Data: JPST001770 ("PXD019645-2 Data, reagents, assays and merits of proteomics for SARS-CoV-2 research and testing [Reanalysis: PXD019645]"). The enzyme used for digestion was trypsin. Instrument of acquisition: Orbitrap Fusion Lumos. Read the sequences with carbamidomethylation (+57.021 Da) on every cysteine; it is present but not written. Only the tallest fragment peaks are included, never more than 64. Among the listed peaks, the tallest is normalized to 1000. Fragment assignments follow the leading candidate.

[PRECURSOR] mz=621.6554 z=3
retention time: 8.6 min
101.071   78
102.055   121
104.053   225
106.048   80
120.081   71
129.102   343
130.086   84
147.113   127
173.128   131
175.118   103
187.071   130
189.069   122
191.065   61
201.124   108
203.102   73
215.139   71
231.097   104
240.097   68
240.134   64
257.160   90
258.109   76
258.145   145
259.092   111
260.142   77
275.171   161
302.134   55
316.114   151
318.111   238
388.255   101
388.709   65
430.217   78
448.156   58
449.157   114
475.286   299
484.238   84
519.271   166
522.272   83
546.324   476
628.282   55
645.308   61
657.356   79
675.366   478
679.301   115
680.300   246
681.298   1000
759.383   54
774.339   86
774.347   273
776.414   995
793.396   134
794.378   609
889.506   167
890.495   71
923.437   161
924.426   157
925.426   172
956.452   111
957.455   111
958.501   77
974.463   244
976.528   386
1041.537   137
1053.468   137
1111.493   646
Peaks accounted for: y7 776.414, y6 675.366, y5 546.324, y9 976.528, y1-18 129.102, y4 475.286, b6 774.347, b8 974.463, imm. M 104.053, y8 889.506, y2 275.171, y2-17 258.145, LS-28 internal 173.128, y1 147.113, imm. E 102.055, b8-18 13C 957.455, b8-18 956.452, LS internal 201.124, TE internal 231.097, y3 388.255, y2-18 257.160, y1-17 130.086, y6-18 657.356, imm. Q 101.071, b2 260.142, EQ internal 258.109, TE-28 internal 203.102, LT internal 215.139, EQ-18 internal 240.097, y7(2+) 388.709, b5 645.308, b5-17 628.282, TEA internal 302.134, y7-17 759.383
ID: MKEQQELSLTEASLQK
Chance of being right: 99%
Could also be: none in contention
Formula: C78H135N21O29S
Calculated monoisotopic mass: 1861.9455 Da
Bond coverage: 12 of 15
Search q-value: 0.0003